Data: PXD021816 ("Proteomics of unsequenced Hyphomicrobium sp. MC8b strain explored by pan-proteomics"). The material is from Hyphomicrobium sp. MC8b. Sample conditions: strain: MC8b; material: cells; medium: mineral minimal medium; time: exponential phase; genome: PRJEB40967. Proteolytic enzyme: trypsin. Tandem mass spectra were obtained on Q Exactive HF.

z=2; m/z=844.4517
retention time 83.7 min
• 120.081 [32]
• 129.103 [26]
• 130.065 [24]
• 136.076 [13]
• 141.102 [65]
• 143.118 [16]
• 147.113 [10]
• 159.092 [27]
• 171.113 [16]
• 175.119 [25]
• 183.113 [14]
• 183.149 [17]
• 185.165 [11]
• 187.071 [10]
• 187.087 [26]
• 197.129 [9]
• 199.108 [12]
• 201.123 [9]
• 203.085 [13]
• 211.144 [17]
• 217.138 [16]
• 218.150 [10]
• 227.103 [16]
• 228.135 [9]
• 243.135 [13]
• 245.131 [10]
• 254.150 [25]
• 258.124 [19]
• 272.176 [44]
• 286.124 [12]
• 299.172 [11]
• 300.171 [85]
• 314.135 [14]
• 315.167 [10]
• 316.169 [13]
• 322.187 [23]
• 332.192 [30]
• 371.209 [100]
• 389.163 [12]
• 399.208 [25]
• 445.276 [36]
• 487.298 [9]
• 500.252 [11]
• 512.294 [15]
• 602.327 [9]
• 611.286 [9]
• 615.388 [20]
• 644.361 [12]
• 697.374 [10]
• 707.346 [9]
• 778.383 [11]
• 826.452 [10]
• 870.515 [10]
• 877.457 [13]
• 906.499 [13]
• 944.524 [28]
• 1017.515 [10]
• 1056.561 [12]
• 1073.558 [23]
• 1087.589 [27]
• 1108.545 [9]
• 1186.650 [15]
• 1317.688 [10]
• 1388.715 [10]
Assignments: {"y1 +K": 147.113, "y2 +A": 218.150, "y3 +N": 332.192, "y4 +I": 445.276, "y6 +GI": 615.388, "y9 +TPM": 944.524, "y10 +E": 1073.558, "y11 +I": 1186.650, "y12 +M": 1317.688, "y13 +A": 1388.715, "b2 +LW": 300.171, "b3 +A": 371.209, "y1-H2O": 129.103, "y2-NH3": 201.123, "y3-NH3": 315.167, "y8-NH3": 826.452, "a2": 272.176, "internal-PMG": 286.124, "internal-INA": 299.172, "internal-AMI": 316.169, "internal-WAM": 389.163, "internal-PMGI": 399.208, "internal-PMGII": 512.294, "W immonium": 159.092}
Rank 1: LWAMIETPMGIINAK
Match confidence: high
Lower-ranked matches: none
Molecular formula: C77H126N18O20S2
Bonds covered: 10 of 14
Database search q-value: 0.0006
Protein: Citrate lyase subunit beta / citryl-CoA lyase (SAMN04488557_3281, A0A1I7NSU5)
Location: 121-135
Precursor neutral mass: 1686.889 Da
Order not fixed by the main ion series: L1-W2, T7-M9, G10-I11